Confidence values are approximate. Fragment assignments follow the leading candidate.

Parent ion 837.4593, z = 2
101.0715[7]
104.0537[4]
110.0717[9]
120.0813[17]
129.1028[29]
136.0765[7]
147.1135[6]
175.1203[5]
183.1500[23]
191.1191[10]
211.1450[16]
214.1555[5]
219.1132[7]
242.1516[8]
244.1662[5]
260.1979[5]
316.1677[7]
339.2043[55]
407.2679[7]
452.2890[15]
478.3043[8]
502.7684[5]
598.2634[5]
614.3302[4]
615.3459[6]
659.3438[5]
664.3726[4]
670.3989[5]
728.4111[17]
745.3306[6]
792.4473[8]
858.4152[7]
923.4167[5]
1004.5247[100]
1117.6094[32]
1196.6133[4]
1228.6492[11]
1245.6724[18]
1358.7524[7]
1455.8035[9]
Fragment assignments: y1 = 147.1135 | y2 = 260.1979 | y3 = 407.2679 | y4 = 478.3043 | y6 = 792.4473 | y8 = 1004.5247 | y8²⁺ = 502.7684 | y9 = 1117.6094 | y10 = 1245.6724 | y11 = 1358.7524 | y12 = 1455.8035 | y12²⁺ = 728.4111 | b2 = 219.1132 | b3 = 316.1677 | b6 = 670.3989 | b10 = 1196.6133 | y1-H2O = 129.1028 | y10-NH3 = 1228.6492 | y10-H2O²⁺ = 614.3302 | a2 = 191.1191 | internal-PL-CO = 183.1500 | internal-PL = 211.1450 | internal-LQ-CO = 214.1555 | internal-LQ = 242.1516 | internal-PLQ = 339.2043 | internal-PLQL = 452.2890 | internal-PDQWA = 598.2634 | internal-PLQLPD = 664.3726 | internal-PDQWAF = 745.3306 | imm(Q) = 101.0715 | imm(F) = 120.0813
First choice: AFPLQLPDQWAFLK, probability 99%
Modified residues: none
Theoretical neutral mass: 1672.8977 Da
Precursor error: +3.8 ppm
Intensity explained: 90%
Bond coverage: 10 of 13
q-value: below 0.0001
Source protein: Glucose-6-phosphate isomerase (pgi, Q725H4)
Location: 331-344
Order not fixed by the main ion series: A1-F2, P7-D8, Q9-W10

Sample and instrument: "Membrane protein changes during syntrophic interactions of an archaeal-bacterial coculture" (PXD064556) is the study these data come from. Species listed for the study: Nitratidesulfovibrio vulgaris str. Hildenborough and Methanococcus maripaludis S2. Sample details: material: whole cells; medium: CCMA medium, anaerobic, 37 °C; time: stationary phase. Digestion protease: trypsin. Acquisition: HCD on Orbitrap Exploris 480.